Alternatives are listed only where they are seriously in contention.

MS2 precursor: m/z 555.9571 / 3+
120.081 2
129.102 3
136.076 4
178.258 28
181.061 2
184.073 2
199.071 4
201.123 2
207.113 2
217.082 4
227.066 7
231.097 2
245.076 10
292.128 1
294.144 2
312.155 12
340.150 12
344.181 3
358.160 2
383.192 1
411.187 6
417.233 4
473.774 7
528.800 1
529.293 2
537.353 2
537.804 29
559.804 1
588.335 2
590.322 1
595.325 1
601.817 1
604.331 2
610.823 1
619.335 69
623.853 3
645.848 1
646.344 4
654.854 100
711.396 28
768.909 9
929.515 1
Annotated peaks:
y5 590.322
y7^2 417.233
y8^2 473.774
y9^2 537.804
y10^2 619.335
y11^2 654.854
y12^2 711.396
y13^2 768.909
b2 245.076
b3 358.160
y8-17 929.515
y9-18^2 528.800
y9-17^2 529.293
y10-17^2 610.823
y11-18^2 645.848
y11-17^2 646.344
b2-18 227.066
b3-18 340.150
b4-18 411.187
a2 217.082
LS internal 201.123
YQ internal 292.128
imm. Y 136.076
Possible peptides:
  EDIAYQLSRSRNIT (99%)
PTMs: none; Calculated mass: 1664.8482 Da; Precursor mass error: +0.8 ppm; Backbone bonds with an ion: 8 of 13; From protein: Prohibitin 1 (PHB1, P35232); Position in protein: 245-258; Order taken from the database: S8-R9, S10-T14

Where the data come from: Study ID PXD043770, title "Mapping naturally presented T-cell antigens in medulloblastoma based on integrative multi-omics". Taxonomy: Homo sapiens. Protease digestion: not performed. Spectra were recorded on Orbitrap Fusion Lumos using HCD fragmentation.